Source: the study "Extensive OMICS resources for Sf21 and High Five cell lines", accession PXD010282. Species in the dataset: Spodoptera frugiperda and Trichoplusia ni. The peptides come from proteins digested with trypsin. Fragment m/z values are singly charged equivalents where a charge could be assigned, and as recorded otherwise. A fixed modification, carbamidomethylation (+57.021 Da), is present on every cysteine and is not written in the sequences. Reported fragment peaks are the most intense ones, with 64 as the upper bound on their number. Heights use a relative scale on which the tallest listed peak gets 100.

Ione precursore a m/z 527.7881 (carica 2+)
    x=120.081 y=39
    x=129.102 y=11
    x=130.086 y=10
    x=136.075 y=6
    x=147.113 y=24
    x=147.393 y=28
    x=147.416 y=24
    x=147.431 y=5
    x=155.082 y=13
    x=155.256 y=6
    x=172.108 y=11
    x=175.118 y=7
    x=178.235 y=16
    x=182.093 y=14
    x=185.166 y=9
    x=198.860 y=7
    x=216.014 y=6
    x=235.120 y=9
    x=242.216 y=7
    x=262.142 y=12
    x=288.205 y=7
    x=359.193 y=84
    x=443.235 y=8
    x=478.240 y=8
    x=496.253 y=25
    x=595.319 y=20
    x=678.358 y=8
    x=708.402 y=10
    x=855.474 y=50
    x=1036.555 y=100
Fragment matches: 359.193 [y3], 855.474 [y7], 120.081 [Imm-F], 496.253 [y4], 147.113 [y1], 595.319 [y5], 182.093 [b2-18], 262.142 [y2], 129.102 [y1-18], 172.108 [a2], 130.086 [y1-17], 708.402 [y6], 235.120 [int. HP], 478.240 [y4-18], 443.235 [b4-17]
Plausible peptides:
  QAFLVHPDK, 0.99
Molecular formula: C49H75N13O13 | Theoretical neutral mass: 1053.5607 Da | Precursor error: +0.9 ppm | Share of listed intensity explained: 57%